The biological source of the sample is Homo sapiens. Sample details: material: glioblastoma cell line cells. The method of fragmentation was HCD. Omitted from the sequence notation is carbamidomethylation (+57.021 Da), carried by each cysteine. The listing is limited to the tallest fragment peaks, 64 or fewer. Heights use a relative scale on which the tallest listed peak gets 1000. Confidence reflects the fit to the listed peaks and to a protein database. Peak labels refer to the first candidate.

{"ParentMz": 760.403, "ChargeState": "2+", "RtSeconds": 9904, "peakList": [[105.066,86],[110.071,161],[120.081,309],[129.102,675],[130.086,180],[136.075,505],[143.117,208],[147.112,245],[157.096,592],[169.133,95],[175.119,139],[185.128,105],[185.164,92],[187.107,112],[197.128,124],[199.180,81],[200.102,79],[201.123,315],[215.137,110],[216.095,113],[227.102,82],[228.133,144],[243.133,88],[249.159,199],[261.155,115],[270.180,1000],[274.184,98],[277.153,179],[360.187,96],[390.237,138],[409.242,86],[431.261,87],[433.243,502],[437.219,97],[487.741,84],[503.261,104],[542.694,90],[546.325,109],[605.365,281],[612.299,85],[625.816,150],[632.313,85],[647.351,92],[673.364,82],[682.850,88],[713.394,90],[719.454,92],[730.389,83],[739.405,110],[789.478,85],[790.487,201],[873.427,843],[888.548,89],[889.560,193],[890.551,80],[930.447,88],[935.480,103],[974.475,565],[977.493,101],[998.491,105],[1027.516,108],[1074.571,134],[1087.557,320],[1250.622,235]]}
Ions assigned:
147.112  y1+
390.237  y3+
873.427  y7+
437.219  y7++
974.475  y8+
487.741  y8++
1087.557  y9+
1250.622  y10+
625.816  y10++
157.096  b1+
270.180  b2+
433.243  b3+
546.325  b4+
130.086  y1-NH3+
129.102  a1+
197.128  LT-H2O internal
215.137  LT internal
227.102  PE internal
249.159  LY-CO internal
277.153  LY internal
612.299  PEQEK internal
136.075  imm. Y
Likeliest peptide: [Carbamyl]-ILYLTPEQEKDK
Certainty: 99%
Modified residues: carbamylation on the N-terminus
Molecular formula: C68H110N16O23
Monoisotopic mass: 1518.7930 Da
Matched intensity: 58%
Backbone bonds with an ion: 7 of 11
Taxon: Homo sapiens
Order taken from the database: P6-E9, K10-D11